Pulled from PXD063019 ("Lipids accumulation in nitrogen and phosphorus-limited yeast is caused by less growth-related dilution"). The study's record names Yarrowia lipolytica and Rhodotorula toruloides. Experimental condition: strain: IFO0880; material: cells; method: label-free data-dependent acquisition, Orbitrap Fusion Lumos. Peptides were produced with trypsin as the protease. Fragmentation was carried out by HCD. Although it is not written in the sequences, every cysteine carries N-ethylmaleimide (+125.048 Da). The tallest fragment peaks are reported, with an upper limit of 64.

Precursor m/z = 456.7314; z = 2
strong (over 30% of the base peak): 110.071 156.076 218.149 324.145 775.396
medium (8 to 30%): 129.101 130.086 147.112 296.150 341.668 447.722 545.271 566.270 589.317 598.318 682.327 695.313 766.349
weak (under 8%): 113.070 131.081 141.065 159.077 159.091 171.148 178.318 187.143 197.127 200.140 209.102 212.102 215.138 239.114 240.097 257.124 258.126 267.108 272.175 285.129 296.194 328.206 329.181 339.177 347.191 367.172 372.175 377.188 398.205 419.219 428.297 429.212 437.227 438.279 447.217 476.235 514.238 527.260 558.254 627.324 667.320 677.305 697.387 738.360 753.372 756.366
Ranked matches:
1. HWLEEAK (0.99)
Modifications: none
Calculated monoisotopic mass: 911.4501 Da
Mass error: -2.0 ppm
Intensity explained: 61%
Precursor neutral mass: 911.448 Da
Peptide ends: one end was not made by the enzyme
Residues whose order the peaks leave open: none
Fragment annotation:
* 147.112 = y1
* 218.149 = y2
* 347.191 = y3
* 476.235 = y4
* 589.317 = y5
* 775.396 = y6
* 324.145 = b2
* 437.227 = b3
* 566.270 = b4
* 695.313 = b5
* 766.349 = b6
* 129.101 = y1-H2O
* 130.086 = y1-NH3
* 200.140 = y2-H2O
* 329.181 = y3-H2O
* 419.219 = b3-H2O
* 677.305 = b5-H2O
* 296.150 = a2
* 667.320 = a5
* 447.722 = prec-H2O++
* 372.175 = internal-LEE
* 429.212 = internal-WLE
* 558.254 = internal-WLEE
* 110.071 = imm H
* 159.091 = imm W